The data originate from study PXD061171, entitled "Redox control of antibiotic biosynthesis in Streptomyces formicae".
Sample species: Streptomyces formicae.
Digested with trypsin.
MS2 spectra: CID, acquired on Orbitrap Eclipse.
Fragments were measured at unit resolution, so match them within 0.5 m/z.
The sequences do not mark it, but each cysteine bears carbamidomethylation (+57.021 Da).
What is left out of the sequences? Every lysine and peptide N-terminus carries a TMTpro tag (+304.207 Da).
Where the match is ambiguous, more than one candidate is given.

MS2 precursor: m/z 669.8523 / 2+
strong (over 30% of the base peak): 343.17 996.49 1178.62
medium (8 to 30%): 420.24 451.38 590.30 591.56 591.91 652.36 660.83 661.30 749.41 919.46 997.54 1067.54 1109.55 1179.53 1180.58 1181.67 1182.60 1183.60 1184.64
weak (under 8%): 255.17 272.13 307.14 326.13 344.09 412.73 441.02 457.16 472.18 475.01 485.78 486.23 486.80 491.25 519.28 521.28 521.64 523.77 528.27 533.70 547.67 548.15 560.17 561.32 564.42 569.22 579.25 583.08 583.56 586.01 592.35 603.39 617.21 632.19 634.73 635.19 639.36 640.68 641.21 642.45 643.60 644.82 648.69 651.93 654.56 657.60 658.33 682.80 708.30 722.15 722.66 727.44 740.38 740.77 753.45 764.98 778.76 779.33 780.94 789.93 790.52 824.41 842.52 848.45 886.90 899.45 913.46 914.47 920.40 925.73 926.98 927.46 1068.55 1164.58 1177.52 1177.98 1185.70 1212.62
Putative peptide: DAVYAGDAPR, probability 99%
Elemental formula: C52[13C]7H92N14[15N]2O19; Calculated monoisotopic mass: 1337.6900 Da; Precursor error: +0.0 ppm; Matched intensity: 44%; Bond coverage: 8 of 9; Observed mass: 1337.690 Da
Ion assignments: 255.17 y2-NH3; 272.13 y2; 326.13 y3-NH3; 343.17 y3; 420.24 b1; 451.38 y9-H2O^2; 491.25 b2; 569.22 y6-NH3; 590.30 b3; 660.83 parent-H2O^2; 749.41 y7; 753.45 b4; 824.41 b5; 848.45 y8; 919.46 y9; 920.40 y9 M+1; 996.49 b7; 997.54 b7 M+1; 1067.54 b8; 1068.55 b8 M+1; 1164.58 b9